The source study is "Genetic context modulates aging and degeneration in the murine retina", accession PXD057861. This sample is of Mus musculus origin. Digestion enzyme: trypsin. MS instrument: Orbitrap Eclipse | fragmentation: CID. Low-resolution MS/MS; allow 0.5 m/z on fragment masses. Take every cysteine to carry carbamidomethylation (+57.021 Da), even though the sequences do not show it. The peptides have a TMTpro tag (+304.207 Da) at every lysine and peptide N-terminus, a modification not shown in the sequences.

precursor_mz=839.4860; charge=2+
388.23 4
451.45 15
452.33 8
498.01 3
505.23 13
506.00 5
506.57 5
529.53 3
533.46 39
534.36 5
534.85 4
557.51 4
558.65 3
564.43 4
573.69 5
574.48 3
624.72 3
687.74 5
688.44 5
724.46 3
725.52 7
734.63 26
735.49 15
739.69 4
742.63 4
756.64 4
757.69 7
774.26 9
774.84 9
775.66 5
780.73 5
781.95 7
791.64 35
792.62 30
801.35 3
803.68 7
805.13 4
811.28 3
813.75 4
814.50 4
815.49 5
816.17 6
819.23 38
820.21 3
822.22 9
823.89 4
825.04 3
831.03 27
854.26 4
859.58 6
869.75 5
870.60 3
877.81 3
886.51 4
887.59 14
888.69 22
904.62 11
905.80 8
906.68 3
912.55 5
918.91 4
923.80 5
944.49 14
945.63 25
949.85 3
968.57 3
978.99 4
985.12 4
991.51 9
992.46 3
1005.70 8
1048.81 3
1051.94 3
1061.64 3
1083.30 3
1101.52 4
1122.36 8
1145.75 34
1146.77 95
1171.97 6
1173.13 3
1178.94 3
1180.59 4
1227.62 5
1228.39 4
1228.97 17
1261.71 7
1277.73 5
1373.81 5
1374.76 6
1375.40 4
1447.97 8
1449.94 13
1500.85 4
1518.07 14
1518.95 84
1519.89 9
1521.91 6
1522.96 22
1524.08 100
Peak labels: y1 451.45; y3 734.63; y4 791.64; y5 904.62; y6 991.51; y7 1048.81; y8 1145.75; b2 533.46; b6 887.59; b7 944.49; b9 1227.62; b5-H2O 756.64; a2 505.23; b2+i 534.36; y3+i 735.49; y6+i 992.46
Top candidate: PMPGSLGPWK
Reliability: secure
Close rivals: -
Modified residues: only the fixed ones | Bond coverage: 7 of 9 | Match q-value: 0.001 | Peptide ends: one end was not made by the enzyme | Residues the ladder does not order: P1-M2, P8-W9